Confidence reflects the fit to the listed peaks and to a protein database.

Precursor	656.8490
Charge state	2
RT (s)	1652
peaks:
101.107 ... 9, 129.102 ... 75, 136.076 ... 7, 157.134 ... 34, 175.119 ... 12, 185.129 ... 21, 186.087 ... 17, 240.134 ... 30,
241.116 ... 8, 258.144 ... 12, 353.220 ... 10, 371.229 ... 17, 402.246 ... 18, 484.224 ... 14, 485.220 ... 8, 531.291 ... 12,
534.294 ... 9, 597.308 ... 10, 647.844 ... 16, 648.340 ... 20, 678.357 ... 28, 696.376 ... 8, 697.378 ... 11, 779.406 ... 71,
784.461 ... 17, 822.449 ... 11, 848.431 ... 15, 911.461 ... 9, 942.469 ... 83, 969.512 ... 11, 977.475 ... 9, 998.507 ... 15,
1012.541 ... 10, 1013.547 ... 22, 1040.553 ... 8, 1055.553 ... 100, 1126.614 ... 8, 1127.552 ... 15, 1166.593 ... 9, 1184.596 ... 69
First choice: KELYTFEGLGR
Posterior probability: 99%
Other candidates: none found
PTMs: none
Chemical formula: C60H93N15O18
Explained intensity: 61%
Backbone bonds with an ion: 8 of 10
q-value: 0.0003
Protein match: Large ribosomal subunit assembly factor BipA (bipA, F0RG99)
Species: Cellulophaga lytica
Fragment ions: 175.119 [y1] | 402.246 [y4] | 531.291 [y5] | 678.357 [y6] | 779.406 [y7] | 942.469 [y8] | 1055.553 [y9] | 1184.596 [y10] | 258.144 [b2] | 371.229 [b3] | 534.294 [b4] | 1166.593 [y10-H2O] | 240.134 [b2-H2O] | 241.116 [b2-NH3] | 353.220 [b3-H2O] | 101.107 [a1] | 647.844 [precursor-H2O++] | 648.340 [precursor-NH3++] | 136.076 [imm. Y]

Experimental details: Organisms in this study: Cellulophaga lytica and Pseudosulfitobacter pseudonitzschiae. Recorded for this sample: material: cells from agar colonies; medium: RMAR agar (1.2% agar). The peptides come from proteins digested with trypsin. Acquired on Orbitrap Exploris 480 with HCD.